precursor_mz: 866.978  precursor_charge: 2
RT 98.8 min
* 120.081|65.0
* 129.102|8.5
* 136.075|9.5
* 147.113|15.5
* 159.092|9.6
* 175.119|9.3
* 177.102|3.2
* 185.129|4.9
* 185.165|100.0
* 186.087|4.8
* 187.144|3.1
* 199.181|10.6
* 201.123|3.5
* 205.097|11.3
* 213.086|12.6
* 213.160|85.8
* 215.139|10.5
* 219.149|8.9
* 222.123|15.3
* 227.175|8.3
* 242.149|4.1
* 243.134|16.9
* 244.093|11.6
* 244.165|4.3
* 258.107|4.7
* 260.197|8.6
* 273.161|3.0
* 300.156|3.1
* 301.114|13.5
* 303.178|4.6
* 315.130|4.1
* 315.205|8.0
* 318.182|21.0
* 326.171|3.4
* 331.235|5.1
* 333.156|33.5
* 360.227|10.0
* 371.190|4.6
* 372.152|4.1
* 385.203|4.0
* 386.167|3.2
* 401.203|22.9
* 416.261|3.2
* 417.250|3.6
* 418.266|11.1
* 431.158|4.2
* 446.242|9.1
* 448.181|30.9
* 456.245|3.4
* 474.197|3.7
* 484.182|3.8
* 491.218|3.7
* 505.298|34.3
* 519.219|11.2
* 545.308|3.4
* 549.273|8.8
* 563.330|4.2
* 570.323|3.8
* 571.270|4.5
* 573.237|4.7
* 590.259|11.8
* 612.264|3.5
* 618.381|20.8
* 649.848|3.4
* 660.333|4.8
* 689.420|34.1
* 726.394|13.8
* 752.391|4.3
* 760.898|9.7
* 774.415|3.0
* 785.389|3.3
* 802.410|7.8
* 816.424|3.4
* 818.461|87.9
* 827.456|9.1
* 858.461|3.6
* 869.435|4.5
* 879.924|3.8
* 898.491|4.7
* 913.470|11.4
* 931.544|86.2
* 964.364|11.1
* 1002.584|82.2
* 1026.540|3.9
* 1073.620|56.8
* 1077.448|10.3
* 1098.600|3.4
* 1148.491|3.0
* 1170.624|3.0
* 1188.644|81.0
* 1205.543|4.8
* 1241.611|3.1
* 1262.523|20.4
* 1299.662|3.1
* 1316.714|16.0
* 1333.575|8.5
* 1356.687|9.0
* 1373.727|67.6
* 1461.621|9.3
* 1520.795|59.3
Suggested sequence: LVFGQDAAIEALSSAIK
Posterior probability: 99%
Modified residues: none | Molecular formula: C78H129N19O25 | Calculated mass: 1731.9407 Da | Intensity explained: 76% | Cleavages seen: 15 of 16 | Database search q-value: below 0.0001 | Source protein: ATP-dependent Clp protease, ATP-binding subunit clpA (Pden_3812, A1B8N4) | Measured neutral mass: 1731.941 Da
Interpreted peaks:
147.11  y(1)
260.20  y(2)
331.24  y(3)
418.27  y(4)
505.30  y(5)
618.38  y(6)
689.42  y(7)
818.46  y(8)
931.54  y(9)
1002.58  y(10)
1073.62  y(11)
1188.64  y(12)
1316.71  y(13)
1373.73  y(14)
1520.80  y(15)
760.90  y(15)++
213.16  b(2)
360.23  b(3)
417.25  b(4)
545.31  b(5)
660.33  b(6)
802.41  b(8)
129.10  y(1)-H2O
649.85  y(13)-H2O++
752.39  y(15)-NH3++
785.39  b(8)-NH3
185.17  a(2)
774.42  a(8)
858.46  prec-NH3++
177.10  int FG-CO
185.13  int AI
186.09  int GQ
201.12  int LS
205.10  int FG
215.14  int IE-CO
243.13  int IE
244.09  int QD
258.11  int DAA
301.11  int GQD
315.13  int QDA
333.16  int FGQ
371.19  int DAAI
372.15  int GQDA
386.17  int QDAA
401.20  int EALS
448.18  int FGQD
120.08  imm. F

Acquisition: Source species: Paracoccus denitrificans SD1. The sample: material: cells. Digestion of the proteins employed trypsin. MS instrument: Orbitrap Exploris 480 | fragmentation: HCD.